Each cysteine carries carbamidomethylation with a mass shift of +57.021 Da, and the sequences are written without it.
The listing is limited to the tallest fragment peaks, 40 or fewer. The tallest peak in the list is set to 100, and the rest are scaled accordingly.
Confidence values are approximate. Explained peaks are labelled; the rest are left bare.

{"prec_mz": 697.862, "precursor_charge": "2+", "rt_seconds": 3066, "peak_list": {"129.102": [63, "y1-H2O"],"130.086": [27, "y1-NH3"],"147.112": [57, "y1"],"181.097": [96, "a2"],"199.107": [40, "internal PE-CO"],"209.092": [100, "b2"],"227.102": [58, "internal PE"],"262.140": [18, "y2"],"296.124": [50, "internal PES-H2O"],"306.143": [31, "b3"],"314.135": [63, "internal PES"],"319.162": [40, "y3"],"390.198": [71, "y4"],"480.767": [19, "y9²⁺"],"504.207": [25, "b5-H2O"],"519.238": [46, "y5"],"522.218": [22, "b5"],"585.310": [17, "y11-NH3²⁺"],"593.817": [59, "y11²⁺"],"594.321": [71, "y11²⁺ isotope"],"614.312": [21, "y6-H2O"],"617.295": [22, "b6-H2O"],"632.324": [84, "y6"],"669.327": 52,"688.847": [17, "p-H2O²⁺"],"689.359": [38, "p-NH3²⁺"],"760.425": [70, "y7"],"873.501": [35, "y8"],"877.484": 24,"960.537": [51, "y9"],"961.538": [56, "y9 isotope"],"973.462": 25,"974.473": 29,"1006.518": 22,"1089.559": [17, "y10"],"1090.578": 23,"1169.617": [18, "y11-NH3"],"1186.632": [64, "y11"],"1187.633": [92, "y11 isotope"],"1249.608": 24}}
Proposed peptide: [Gln->pyro-Glu]-QPPESLKLEAGDK
Reliability: almost certain
Modified residues: cyclisation to pyroglutamate on the N-terminus; Monoisotopic mass: 1393.7089 Da; Bond coverage: 11 of 12; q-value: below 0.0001; From protein: NADH dehydrogenase [ubiquinone] iron-sulfur protein 3, mitochondrial (Ndufs3, Q9DCT2); Organism: Mus musculus; Neutral mass: 1393.709 Da; Residues the ladder does not order: Q1-P2

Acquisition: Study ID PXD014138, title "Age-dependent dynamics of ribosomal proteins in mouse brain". Sample origin: Mus musculus. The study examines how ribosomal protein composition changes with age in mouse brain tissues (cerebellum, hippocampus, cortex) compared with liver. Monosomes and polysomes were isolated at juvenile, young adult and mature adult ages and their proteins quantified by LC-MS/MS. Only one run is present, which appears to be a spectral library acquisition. Experimental condition: strain: CD-1 IGS. Digestion: trypsin. Instrument: Orbitrap Fusion.